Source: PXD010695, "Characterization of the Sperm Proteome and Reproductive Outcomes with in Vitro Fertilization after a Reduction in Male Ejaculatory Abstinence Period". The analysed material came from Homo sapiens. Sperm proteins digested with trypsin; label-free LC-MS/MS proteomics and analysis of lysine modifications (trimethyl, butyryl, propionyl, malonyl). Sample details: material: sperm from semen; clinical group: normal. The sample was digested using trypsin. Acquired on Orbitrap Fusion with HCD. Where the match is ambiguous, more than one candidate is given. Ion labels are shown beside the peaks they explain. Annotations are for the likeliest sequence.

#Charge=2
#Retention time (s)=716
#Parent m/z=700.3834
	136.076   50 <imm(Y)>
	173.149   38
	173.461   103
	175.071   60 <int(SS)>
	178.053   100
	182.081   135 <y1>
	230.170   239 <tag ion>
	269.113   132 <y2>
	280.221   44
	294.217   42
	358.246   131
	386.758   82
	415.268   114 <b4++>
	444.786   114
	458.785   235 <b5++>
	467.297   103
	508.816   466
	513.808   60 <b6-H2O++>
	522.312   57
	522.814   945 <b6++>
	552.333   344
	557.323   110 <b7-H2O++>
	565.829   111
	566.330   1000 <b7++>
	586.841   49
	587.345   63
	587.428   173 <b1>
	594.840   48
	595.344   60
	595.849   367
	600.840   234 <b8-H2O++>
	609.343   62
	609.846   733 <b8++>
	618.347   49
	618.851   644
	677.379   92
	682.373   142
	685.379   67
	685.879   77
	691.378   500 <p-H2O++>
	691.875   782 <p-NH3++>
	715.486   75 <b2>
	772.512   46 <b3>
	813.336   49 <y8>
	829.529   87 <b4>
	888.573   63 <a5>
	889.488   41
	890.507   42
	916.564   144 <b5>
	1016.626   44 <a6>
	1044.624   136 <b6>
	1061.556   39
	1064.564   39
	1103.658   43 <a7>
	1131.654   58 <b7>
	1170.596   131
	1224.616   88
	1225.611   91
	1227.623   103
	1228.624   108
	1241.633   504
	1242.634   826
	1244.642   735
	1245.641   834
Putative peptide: (tmt)-K(tmt)QGGSQSSY (confidence 99%)
Mods: a TMT 6/10/11-plex tag on the N-terminus and a TMT 6/10/11-plex tag on K1; Formula: C54[13C]8H100N14[15N]2O20; Calculated mass: 1398.7509 Da; Backbone bonds with an ion: 8 of 8; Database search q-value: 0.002; From protein: Semenogelin-1 (SEMG1, P04279); Location: 186-194; Measured neutral mass: 1398.752 Da; Cleavage: one end was not made by the enzyme; Residues the ladder does not order: none